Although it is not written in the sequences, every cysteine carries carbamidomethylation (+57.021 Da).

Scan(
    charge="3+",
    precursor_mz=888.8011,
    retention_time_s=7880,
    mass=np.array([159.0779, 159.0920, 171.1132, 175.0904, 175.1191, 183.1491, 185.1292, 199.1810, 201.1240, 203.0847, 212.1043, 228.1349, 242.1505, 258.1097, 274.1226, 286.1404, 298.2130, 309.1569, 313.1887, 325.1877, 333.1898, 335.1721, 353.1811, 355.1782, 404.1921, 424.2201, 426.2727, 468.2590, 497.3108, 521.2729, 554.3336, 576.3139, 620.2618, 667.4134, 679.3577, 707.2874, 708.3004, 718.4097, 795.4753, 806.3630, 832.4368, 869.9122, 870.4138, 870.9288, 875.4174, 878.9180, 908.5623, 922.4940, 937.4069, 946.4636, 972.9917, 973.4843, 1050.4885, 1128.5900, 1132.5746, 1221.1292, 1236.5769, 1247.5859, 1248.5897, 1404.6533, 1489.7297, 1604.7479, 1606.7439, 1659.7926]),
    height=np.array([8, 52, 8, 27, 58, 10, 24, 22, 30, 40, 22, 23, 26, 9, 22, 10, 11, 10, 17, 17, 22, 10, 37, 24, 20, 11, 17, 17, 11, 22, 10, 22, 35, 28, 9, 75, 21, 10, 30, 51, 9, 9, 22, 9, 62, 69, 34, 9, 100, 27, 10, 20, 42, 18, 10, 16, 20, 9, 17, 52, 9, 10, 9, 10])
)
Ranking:
1. ALLQAGLAGLPPGTPAWLMVSSENDR, 99%
PTMs: none; Precursor error: +2.8 ppm; Intensity explained: 63%; Source protein: Acetyltransferase, GNAT family (SPO2063, Q5LRR2)
Fragment assignments: 175.1191 = y1, 404.1921 = y3, 620.2618 = y5, 707.2874 = y6, 806.3630 = y7, 937.4069 = y8, 1050.4885 = y9, 1236.5769 = y10, 1404.6533 = y12, 1659.7926 = y15, 878.9180 = y16++, 185.1292 = b2, 298.2130 = b3, 426.2727 = b4, 497.3108 = b5, 554.3336 = b6, 667.4134 = b7, 795.4753 = b9, 908.5623 = b10, 258.1097 = y4-H2O++, 869.9122 = y16-H2O++, 870.4138 = y16-NH3++, 159.0779 = internal GT, 171.1132 = internal GL, 242.1505 = internal LQ, 313.1887 = internal LQA, 353.1811 = internal PPGT, 355.1782 = internal PAW, 424.2201 = internal PGTPA, 468.2590 = internal PAWL, 521.2729 = internal PPGTPA, 159.0920 = Imm-W
Probably co-isolated: MAASAADVINLDLEDSVAPSDKDSAR (3+, m/z 887.76): 203.0847 = b2, 274.1226 = b3, 333.1898 = y3, 576.3139 = y5, 946.4636 = y9, 1247.5859 = y12, 1604.7479 = y15

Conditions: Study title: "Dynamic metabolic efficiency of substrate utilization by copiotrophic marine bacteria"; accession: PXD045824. The study covers Alteromonas macleodii and Ruegeria pomeroyi DSS-3. Conditions of this sample: strain: DSS-3; material: cells; medium: acetate. Protease: trypsin. The mass spectrometer used for acquisition was Orbitrap Fusion.